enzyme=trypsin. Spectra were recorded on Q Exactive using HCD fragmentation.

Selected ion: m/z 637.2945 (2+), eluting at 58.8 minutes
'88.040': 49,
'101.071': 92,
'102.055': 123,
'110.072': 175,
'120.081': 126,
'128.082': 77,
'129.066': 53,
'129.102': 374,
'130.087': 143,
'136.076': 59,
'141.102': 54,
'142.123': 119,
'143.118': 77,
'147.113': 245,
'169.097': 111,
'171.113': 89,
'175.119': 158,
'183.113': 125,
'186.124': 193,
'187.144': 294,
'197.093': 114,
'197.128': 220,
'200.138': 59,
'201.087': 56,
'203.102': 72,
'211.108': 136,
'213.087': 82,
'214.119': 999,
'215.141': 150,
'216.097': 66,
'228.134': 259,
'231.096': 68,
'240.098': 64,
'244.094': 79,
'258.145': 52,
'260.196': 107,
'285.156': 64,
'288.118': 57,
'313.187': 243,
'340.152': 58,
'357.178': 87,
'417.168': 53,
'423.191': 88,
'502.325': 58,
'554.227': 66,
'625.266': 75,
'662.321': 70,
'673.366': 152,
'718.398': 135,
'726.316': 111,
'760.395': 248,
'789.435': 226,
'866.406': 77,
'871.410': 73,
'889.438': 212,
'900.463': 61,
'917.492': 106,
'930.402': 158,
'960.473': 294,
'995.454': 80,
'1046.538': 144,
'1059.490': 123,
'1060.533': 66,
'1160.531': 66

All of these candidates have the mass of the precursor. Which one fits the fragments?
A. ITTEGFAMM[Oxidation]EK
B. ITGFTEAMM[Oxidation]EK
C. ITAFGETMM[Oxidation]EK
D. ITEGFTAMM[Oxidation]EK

D = ITEGFTAMM[Oxidation]EK.

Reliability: strong, 95%
Runners-up: ITEGFTAM[Oxidation]MEK (very weak, 5%)
Ions assigned, assuming the first: 147.113: y1; 423.191: y3; 554.227: y4; 625.266: y5; 726.316: y6; 930.402: y8; 215.141: b2; 129.102: y1-H2O; 130.087: y1-NH3; 258.145: y2-H2O; 662.321: y6-CH4SO; 866.406: y8-CH4SO; 995.454: y9-CH4SO; 197.128: b2-H2O; 187.144: a2; 288.118: int. TEG; 102.055: imm E; 120.081: imm F